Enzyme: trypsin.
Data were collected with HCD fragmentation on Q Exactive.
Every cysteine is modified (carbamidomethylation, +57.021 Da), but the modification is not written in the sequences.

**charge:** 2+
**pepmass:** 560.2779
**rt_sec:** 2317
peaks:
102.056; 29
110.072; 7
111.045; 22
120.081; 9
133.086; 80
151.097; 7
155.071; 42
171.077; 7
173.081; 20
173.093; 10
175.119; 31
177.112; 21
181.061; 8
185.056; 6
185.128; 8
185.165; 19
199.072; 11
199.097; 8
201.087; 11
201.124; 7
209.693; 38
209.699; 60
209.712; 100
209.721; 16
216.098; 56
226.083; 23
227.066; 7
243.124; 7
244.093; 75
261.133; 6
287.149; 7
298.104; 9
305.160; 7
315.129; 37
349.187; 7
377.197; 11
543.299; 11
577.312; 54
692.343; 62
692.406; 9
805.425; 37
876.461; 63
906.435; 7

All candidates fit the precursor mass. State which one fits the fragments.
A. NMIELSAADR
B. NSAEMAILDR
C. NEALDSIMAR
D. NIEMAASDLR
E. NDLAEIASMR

It is C, NEALDSIMAR.

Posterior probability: 99%
Assigned peaks:
m/z 175.119: y1
m/z 377.197: y3
m/z 577.312: y5
m/z 692.343: y6
m/z 805.425: y7
m/z 876.461: y8
m/z 244.093: b2
m/z 315.129: b3
m/z 226.083: b2-H2O
m/z 227.066: b2-NH3
m/z 298.104: b3-NH3
m/z 216.098: a2
m/z 173.093: int. EA-CO
m/z 185.128: int. AL
m/z 201.087: int. EA
m/z 201.124: int. SI
m/z 102.056: E immonium